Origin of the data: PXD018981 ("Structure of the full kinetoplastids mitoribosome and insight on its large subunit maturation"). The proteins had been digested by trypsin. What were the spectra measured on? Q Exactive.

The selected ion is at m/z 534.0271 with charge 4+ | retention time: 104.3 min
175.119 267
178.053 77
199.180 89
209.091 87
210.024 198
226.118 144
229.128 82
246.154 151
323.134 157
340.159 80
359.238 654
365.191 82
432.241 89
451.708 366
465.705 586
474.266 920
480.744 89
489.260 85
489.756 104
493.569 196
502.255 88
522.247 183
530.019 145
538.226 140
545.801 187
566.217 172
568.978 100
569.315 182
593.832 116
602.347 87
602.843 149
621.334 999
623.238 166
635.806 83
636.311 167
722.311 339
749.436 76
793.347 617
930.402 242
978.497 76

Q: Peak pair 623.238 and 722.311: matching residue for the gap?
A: Peak-to-peak difference 99.073; matches valine (V), residue mass 99.068.

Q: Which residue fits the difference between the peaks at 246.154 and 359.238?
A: The spacing comes out at 113.084. That corresponds to leucine or isoleucine (L/I), residue mass 113.084.

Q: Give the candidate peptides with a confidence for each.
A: [-17.0265]-QDTTHGVAHLLNNKFDIAR (secure)

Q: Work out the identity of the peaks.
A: y1 at 175.119 | y2-NH3 at 229.128 | y2 at 246.154 | int TTH at 340.159 | y3 at 359.238 | int HGVA at 365.191 | y7++ at 432.241 | b9++ at 465.705 | y4 at 474.266 | y8-NH3++ at 480.744 | y8++ at 489.260 | b10++ at 522.247 | a5 at 538.226 | y9++ at 545.801 | b5 at 566.217 | y15+++ at 568.978 | y15+++ isotope at 569.315 | y10-NH3++ at 593.832 | y10++ at 602.347 | y5 at 621.334 | b6 at 623.238 | b12++ at 635.806 | b7 at 722.311 | y6 at 749.436 | b8 at 793.347 | b9 at 930.402